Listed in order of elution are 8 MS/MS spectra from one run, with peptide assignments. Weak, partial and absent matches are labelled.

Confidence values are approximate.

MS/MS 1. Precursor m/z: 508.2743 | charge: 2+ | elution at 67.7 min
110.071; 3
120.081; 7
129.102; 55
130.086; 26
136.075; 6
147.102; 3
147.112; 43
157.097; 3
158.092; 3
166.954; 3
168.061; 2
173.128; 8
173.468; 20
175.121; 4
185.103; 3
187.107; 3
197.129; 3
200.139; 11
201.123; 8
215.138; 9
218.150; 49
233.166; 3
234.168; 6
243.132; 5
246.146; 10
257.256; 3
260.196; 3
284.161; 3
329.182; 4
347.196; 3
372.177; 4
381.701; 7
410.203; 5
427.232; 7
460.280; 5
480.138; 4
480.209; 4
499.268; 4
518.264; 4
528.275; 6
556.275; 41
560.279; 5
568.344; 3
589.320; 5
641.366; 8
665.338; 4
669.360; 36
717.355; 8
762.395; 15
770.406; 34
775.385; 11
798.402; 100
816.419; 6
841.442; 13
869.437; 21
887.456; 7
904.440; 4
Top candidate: [+27.9949]-RLEELEAK (strong)
Annotation:
110.071; 3 [unknown]
120.081; 7 [unknown]
129.102; 55 [y1-H2O]
130.086; 26 [y1-NH3]
136.075; 6 [unknown]
147.102; 3 [unknown]
147.112; 43 [y1]
157.097; 3 [unknown]
158.092; 3 [unknown]
166.954; 3 [unknown]
168.061; 2 [unknown]
173.128; 8 [unknown]
173.468; 20 [unknown]
175.121; 4 [unknown]
185.103; 3 [b1]
187.107; 3 [unknown]
197.129; 3 [unknown]
200.139; 11 [y2-H2O]
201.123; 8 [y2-NH3]
215.138; 9 [unknown]
218.150; 49 [y2]
233.166; 3 [unknown]
234.168; 6 [unknown]
243.132; 5 [unknown]
246.146; 10 [unknown]
257.256; 3 [unknown]
260.196; 3 [unknown]
284.161; 3 [unknown]
329.182; 4 [y3-H2O]
347.196; 3 [y3]
372.177; 4 [int LEE]
381.701; 7 [unknown]
410.203; 5 [b3-NH3]
427.232; 7 [b3]
460.280; 5 [y4]
480.138; 4 [unknown]
480.209; 4 [unknown]
499.268; 4 [parent-H2O²⁺]
518.264; 4 [unknown]
528.275; 6 [unknown]
556.275; 41 [b4]
560.279; 5 [unknown]
568.344; 3 [unknown]
589.320; 5 [y5]
641.366; 8 [a5]
665.338; 4 [unknown]
669.360; 36 [b5]
717.355; 8 [unknown]
762.395; 15 [unknown]
770.406; 34 [a6]
775.385; 11 [unknown]
798.402; 100 [b6]
816.419; 6 [unknown]
841.442; 13 [a7]
869.437; 21 [b7]
887.456; 7 [unknown]
904.440; 4 [unknown]

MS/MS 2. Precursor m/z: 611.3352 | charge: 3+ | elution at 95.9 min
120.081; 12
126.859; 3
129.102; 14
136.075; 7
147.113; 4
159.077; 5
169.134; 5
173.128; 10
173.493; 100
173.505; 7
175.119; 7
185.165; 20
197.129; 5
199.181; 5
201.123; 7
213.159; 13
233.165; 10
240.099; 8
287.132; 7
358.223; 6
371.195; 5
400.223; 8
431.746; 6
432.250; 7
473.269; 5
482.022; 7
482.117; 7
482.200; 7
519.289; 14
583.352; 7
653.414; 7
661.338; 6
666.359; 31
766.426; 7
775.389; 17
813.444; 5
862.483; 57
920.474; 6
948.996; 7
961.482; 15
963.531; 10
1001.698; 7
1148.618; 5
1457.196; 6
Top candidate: VLEQLTGQTPVFSK[+58.0055]AR (moderate)
Annotation:
120.081; 12 [imm. F]
126.859; 3 [unknown]
129.102; 14 [unknown]
136.075; 7 [unknown]
147.113; 4 [unknown]
159.077; 5 [unknown]
169.134; 5 [unknown]
173.128; 10 [unknown]
173.493; 100 [unknown]
173.505; 7 [unknown]
175.119; 7 [y1]
185.165; 20 [a2]
197.129; 5 [unknown]
199.181; 5 [unknown]
201.123; 7 [unknown]
213.159; 13 [b2]
233.165; 10 [unknown]
240.099; 8 [unknown]
287.132; 7 [unknown]
358.223; 6 [unknown]
371.195; 5 [int LEQ]
400.223; 8 [int QLTG]
431.746; 6 [y7²⁺]
432.250; 7 [y3]
473.269; 5 [y8-H2O²⁺]
482.022; 7 [unknown]
482.117; 7 [unknown]
482.200; 7 [unknown]
519.289; 14 [y4]
583.352; 7 [b5]
653.414; 7 [unknown]
661.338; 6 [unknown]
666.359; 31 [y5]
766.426; 7 [unknown]
775.389; 17 [unknown]
813.444; 5 [unknown]
862.483; 57 [y7]
920.474; 6 [unknown]
948.996; 7 [unknown]
961.482; 15 [unknown]
963.531; 10 [y8]
1001.698; 7 [unknown]
1148.618; 5 [y10]
1457.196; 6 [unknown]

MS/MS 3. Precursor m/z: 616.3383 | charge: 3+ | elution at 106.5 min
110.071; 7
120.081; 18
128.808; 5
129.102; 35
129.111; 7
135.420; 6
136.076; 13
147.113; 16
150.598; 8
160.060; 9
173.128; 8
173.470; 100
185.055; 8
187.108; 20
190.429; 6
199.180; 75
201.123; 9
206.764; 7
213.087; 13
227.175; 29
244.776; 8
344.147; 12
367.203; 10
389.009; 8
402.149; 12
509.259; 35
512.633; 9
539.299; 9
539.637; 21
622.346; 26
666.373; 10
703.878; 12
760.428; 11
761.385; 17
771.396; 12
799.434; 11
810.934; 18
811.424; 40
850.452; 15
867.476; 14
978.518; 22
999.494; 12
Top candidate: IIVDELK[+58.0055]QEVISTSSK (moderate)
Annotation:
110.071; 7 [unknown]
120.081; 18 [unknown]
128.808; 5 [unknown]
129.102; 35 [y1-H2O]
129.111; 7 [unknown]
135.420; 6 [unknown]
136.076; 13 [unknown]
147.113; 16 [y1]
150.598; 8 [unknown]
160.060; 9 [unknown]
173.128; 8 [unknown]
173.470; 100 [unknown]
185.055; 8 [unknown]
187.108; 20 [unknown]
190.429; 6 [unknown]
199.180; 75 [a2]
201.123; 9 [unknown]
206.764; 7 [unknown]
213.087; 13 [unknown]
227.175; 29 [b2]
244.776; 8 [unknown]
344.147; 12 [int VDE]
367.203; 10 [unknown]
389.009; 8 [unknown]
402.149; 12 [unknown]
509.259; 35 [y5]
512.633; 9 [unknown]
539.299; 9 [unknown]
539.637; 21 [unknown]
622.346; 26 [y6]
666.373; 10 [unknown]
703.878; 12 [y12²⁺]
760.428; 11 [unknown]
761.385; 17 [y13²⁺]
771.396; 12 [unknown]
799.434; 11 [unknown]
810.934; 18 [y14²⁺]
811.424; 40 [unknown]
850.452; 15 [y8]
867.476; 14 [y15²⁺]
978.518; 22 [y9]
999.494; 12 [unknown]

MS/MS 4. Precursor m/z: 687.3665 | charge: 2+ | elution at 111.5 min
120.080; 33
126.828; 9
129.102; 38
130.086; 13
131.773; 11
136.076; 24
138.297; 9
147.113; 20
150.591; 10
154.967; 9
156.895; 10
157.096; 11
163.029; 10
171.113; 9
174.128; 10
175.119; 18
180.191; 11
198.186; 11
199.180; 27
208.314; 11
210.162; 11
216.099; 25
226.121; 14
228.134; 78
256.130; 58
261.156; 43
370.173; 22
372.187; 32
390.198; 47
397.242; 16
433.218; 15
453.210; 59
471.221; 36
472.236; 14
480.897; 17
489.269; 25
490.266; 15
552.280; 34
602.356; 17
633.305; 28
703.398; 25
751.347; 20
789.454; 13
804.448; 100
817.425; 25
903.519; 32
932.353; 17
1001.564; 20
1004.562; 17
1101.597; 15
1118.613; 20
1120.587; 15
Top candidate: [+27.9949]-AGVNTVTTLVENK (strong)
Annotation:
120.080; 33 [unknown]
126.828; 9 [unknown]
129.102; 38 [y1-H2O]
130.086; 13 [y1-NH3]
131.773; 11 [unknown]
136.076; 24 [unknown]
138.297; 9 [unknown]
147.113; 20 [y1]
150.591; 10 [unknown]
154.967; 9 [unknown]
156.895; 10 [unknown]
157.096; 11 [int GV]
163.029; 10 [unknown]
171.113; 9 [unknown]
174.128; 10 [unknown]
175.119; 18 [unknown]
180.191; 11 [unknown]
198.186; 11 [unknown]
199.180; 27 [unknown]
208.314; 11 [unknown]
210.162; 11 [unknown]
216.099; 25 [int NT]
226.121; 14 [unknown]
228.134; 78 [a3]
256.130; 58 [b3]
261.156; 43 [y2]
370.173; 22 [b4]
372.187; 32 [y3-H2O]
390.198; 47 [y3]
397.242; 16 [unknown]
433.218; 15 [unknown]
453.210; 59 [b5-H2O]
471.221; 36 [b5]
472.236; 14 [y4-NH3]
480.897; 17 [unknown]
489.269; 25 [y4]
490.266; 15 [unknown]
552.280; 34 [b6-H2O]
602.356; 17 [y5]
633.305; 28 [unknown]
703.398; 25 [y6]
751.347; 20 [unknown]
789.454; 13 [unknown]
804.448; 100 [y7]
817.425; 25 [unknown]
903.519; 32 [y8]
932.353; 17 [unknown]
1001.564; 20 [unknown]
1004.562; 17 [y9]
1101.597; 15 [y10-NH3]
1118.613; 20 [y10]
1120.587; 15 [unknown]

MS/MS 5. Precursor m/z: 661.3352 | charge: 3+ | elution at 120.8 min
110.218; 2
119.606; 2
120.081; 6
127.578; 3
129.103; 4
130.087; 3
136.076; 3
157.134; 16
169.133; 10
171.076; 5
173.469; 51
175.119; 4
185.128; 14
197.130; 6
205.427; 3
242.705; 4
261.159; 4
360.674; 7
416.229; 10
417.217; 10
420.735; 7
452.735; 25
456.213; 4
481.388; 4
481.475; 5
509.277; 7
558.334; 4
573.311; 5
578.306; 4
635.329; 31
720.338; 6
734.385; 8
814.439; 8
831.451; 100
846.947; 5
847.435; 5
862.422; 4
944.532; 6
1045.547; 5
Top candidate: no reliable match

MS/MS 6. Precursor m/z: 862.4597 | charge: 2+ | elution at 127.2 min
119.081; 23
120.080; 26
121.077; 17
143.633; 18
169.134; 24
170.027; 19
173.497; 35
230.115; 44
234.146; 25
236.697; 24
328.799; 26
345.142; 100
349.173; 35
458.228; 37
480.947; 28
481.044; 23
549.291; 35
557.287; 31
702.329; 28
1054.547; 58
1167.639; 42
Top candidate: TQDIVLGTSFLSIN[+0.9840]SK (very strong)
Annotation:
119.081; 23 [unknown]
120.080; 26 [imm. F]
121.077; 17 [unknown]
143.633; 18 [unknown]
169.134; 24 [unknown]
170.027; 19 [unknown]
173.497; 35 [unknown]
230.115; 44 [b2]
234.146; 25 [y2]
236.697; 24 [unknown]
328.799; 26 [unknown]
345.142; 100 [b3]
349.173; 35 [y3]
458.228; 37 [b4]
480.947; 28 [unknown]
481.044; 23 [unknown]
549.291; 35 [y5]
557.287; 31 [unknown]
702.329; 28 [unknown]
1054.547; 58 [y10]
1167.639; 42 [y11]

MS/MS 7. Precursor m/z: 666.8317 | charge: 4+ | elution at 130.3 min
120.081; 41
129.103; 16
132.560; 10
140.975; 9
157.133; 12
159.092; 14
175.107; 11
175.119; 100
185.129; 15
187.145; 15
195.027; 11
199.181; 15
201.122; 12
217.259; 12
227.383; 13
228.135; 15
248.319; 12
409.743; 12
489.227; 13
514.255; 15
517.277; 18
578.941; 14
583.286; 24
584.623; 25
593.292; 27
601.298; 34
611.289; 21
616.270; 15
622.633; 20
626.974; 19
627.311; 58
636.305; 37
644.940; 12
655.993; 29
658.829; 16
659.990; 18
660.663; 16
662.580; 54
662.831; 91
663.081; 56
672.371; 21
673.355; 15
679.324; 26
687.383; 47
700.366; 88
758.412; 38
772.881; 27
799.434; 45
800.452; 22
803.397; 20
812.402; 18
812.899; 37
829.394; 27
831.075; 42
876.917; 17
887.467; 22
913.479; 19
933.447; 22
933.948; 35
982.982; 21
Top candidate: RVEESVVNQGWITLQEAGINLDR + a calcium ion in place of two protons (+37.947 Da) (site open) (weak)
Annotation:
120.081; 41 [b2-NH3²⁺]
129.103; 16 [unknown]
132.560; 10 [unknown]
140.975; 9 [unknown]
157.133; 12 [unknown]
159.092; 14 [imm. W]
175.107; 11 [unknown]
175.119; 100 [y1]
185.129; 15 [unknown]
187.145; 15 [unknown]
195.027; 11 [unknown]
199.181; 15 [unknown]
201.122; 12 [unknown]
217.259; 12 [unknown]
227.383; 13 [unknown]
228.135; 15 [unknown]
248.319; 12 [unknown]
409.743; 12 [unknown]
489.227; 13 [unknown]
514.255; 15 [b4]
517.277; 18 [y4]
578.941; 14 [unknown]
583.286; 24 [b5-H2O]
584.623; 25 [unknown]
593.292; 27 [unknown]
601.298; 34 [b5]
611.289; 21 [unknown]
616.270; 15 [unknown]
622.633; 20 [unknown]
626.974; 19 [unknown]
627.311; 58 [unknown]
636.305; 37 [unknown]
644.940; 12 [unknown]
655.993; 29 [unknown]
658.829; 16 [unknown]
659.990; 18 [unknown]
660.663; 16 [unknown]
662.580; 54 [parent-NH3⁴⁺]
662.831; 91 [parent-NH3⁴⁺ M+1]
663.081; 56 [parent-NH3⁴⁺ M+2]
672.371; 21 [a6]
673.355; 15 [unknown]
679.324; 26 [unknown]
687.383; 47 [y6]
700.366; 88 [b6]
758.412; 38 [y7]
772.881; 27 [unknown]
799.434; 45 [b7]
800.452; 22 [unknown]
803.397; 20 [y14-H2O²⁺]
812.402; 18 [y14²⁺]
812.899; 37 [unknown]
829.394; 27 [unknown]
831.075; 42 [unknown]
876.917; 17 [unknown]
887.467; 22 [unknown]
913.479; 19 [b8]
933.447; 22 [y16²⁺]
933.948; 35 [y16²⁺ M+1]
982.982; 21 [y17²⁺]

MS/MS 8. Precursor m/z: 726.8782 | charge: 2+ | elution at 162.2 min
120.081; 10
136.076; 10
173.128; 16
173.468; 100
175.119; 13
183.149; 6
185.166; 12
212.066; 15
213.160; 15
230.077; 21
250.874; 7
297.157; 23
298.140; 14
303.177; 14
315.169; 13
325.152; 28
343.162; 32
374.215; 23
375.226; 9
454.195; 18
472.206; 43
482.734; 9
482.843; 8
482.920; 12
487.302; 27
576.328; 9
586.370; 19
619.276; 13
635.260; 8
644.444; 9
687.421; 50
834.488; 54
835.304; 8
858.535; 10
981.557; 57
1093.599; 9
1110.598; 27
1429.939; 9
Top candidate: [+27.9949]-NSLEFFTVLAQR (strong)
Annotation:
120.081; 10 [imm. F]
136.076; 10 [unknown]
173.128; 16 [unknown]
173.468; 100 [unknown]
175.119; 13 [y1]
183.149; 6 [unknown]
185.166; 12 [int VL-CO]
212.066; 15 [b2-H2O]
213.160; 15 [int VL]
230.077; 21 [b2]
250.874; 7 [unknown]
297.157; 23 [unknown]
298.140; 14 [unknown]
303.177; 14 [y2]
315.169; 13 [a3]
325.152; 28 [b3-H2O]
343.162; 32 [b3]
374.215; 23 [y3]
375.226; 9 [unknown]
454.195; 18 [b4-H2O]
472.206; 43 [b4]
482.734; 9 [unknown]
482.843; 8 [unknown]
482.920; 12 [unknown]
487.302; 27 [y4]
576.328; 9 [unknown]
586.370; 19 [y5]
619.276; 13 [b5]
635.260; 8 [unknown]
644.444; 9 [unknown]
687.421; 50 [y6]
834.488; 54 [y7]
835.304; 8 [unknown]
858.535; 10 [unknown]
981.557; 57 [y8]
1093.599; 9 [unknown]
1110.598; 27 [y9]
1429.939; 9 [unknown]

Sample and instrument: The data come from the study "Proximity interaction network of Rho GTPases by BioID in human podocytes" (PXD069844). The origin of the sample is Homo sapiens. Doxycycline-induced BirA-Rho GTPase, 50 uM biotin 16 h, RIPA lysis, streptavidin pulldown, gel stacking band, trypsin digestion, nanoLC 3 h gradient, Orbitrap Fusion HCD, Mascot search. Sample details: material: immortalized podocytes, streptavidin pulldown. Protease: trypsin. For these measurements the instrument was Orbitrap Fusion.